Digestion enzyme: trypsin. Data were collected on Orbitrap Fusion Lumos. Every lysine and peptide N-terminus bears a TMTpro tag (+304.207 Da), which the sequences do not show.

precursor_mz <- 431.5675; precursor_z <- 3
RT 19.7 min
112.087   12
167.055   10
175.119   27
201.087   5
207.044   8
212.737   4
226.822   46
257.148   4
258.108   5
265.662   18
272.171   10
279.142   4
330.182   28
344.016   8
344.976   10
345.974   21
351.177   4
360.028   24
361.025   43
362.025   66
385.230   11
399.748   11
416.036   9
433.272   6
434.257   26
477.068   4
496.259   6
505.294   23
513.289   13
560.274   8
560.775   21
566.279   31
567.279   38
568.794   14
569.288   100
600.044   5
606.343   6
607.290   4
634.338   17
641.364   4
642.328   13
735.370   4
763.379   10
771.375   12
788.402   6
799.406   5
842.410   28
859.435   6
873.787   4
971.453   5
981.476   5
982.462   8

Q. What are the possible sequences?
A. EAEEQARR
Estimated confidence: near certain

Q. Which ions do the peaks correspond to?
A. {"842.410": "y7-NH3+", "330.182": "y5++", "175.119": "y1+", "434.257": "b1+", "505.294": "b2+", "265.662": "y4++", "634.338": "b3+", "513.289": "y4-NH3+", "642.328": "y5-NH3+", "112.087": "immonium R-NH3", "771.375": "y6-NH3+", "385.230": "y3-NH3+", "763.379": "b4+", "859.435": "y7+", "788.402": "y6+", "606.343": "a3+", "257.148": "y4-NH3++"}